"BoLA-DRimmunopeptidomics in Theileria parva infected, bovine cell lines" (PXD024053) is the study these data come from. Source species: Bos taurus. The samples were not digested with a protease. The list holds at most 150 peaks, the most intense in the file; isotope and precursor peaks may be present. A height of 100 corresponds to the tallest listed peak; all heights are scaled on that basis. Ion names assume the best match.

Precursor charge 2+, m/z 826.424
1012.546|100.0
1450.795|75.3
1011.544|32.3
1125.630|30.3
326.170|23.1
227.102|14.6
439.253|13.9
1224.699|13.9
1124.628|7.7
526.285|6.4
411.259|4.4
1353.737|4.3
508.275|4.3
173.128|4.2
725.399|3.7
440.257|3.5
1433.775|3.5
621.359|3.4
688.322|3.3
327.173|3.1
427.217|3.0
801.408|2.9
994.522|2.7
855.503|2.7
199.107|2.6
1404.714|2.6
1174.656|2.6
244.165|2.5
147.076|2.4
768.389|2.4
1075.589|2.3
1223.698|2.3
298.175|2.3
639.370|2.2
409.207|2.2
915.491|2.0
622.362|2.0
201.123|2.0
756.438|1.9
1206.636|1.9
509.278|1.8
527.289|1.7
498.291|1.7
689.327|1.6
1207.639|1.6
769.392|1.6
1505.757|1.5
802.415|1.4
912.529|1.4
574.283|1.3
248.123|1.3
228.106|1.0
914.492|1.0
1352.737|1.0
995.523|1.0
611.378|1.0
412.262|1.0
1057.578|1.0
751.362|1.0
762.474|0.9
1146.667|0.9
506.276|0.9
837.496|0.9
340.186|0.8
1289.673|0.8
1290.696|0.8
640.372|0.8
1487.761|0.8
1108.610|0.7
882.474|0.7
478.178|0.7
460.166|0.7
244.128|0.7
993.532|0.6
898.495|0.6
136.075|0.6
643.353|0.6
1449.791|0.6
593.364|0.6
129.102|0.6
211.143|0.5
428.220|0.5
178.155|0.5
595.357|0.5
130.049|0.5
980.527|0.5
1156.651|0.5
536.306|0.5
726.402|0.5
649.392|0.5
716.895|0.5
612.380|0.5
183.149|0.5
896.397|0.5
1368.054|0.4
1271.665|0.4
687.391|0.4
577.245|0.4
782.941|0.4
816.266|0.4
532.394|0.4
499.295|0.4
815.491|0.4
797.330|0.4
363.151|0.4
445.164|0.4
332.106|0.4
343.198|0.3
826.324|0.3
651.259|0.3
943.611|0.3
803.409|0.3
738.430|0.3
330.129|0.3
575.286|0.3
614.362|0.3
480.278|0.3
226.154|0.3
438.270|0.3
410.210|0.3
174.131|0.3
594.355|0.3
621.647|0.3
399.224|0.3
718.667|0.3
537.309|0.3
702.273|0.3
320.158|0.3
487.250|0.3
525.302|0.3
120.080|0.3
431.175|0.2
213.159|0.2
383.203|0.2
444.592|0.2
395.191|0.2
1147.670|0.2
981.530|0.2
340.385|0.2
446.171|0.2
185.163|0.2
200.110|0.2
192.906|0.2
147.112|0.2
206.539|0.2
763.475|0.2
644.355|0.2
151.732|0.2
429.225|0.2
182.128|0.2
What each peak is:
147.08,y1 +Q
248.12,y2 +T
363.15,y3 +D
478.18,y4 +D
577.25,y5 +V
797.33,y7 +GY
896.40,y8 +V
227.10,b2 +EP
383.20,b3 +R
643.35,b5 +FI
756.44,b6 +I
855.50,b7 +V
912.53,b8 +G
1075.59,b9 +Y
1174.66,b10 +V
1289.67,b11 +D
1404.71,b12 +D
1505.76,b13 +T
130.05,y1-NH3
460.17,y4-H2O
738.43,b6-H2O
837.50,b7-H2O
1057.58,b9-H2O
1156.65,b10-H2O
1271.67,b11-H2O
199.11,a2
1146.67,a10
120.08,immonium F
136.08,immonium Y
200.11,a2 13C
228.11,b2 13C
644.36,b5 13C
1147.67,a10 13C
Top candidate: EPRFIIVGYVDDTQ
Conf.: fairly high
Modified residues: none
Monoisotopic mass: 1650.8253 Da
Precursor neutral mass: 1650.833 Da
Stretches of unproven order: E1-P2, F4-I5
Likely co-fragmented peptide: SLPEVLPILNSNEPK (2+), giving y1 147.11, b2 201.12, y2 244.17, b3 298.18, b4 427.22, y4 487.25, b5 526.29, y5 574.28, b6 639.37, y6 688.32, y7 801.41, y8 914.49, y9 1011.54, y10 1124.63, y11 1223.70, y12 1352.74, y13 1449.79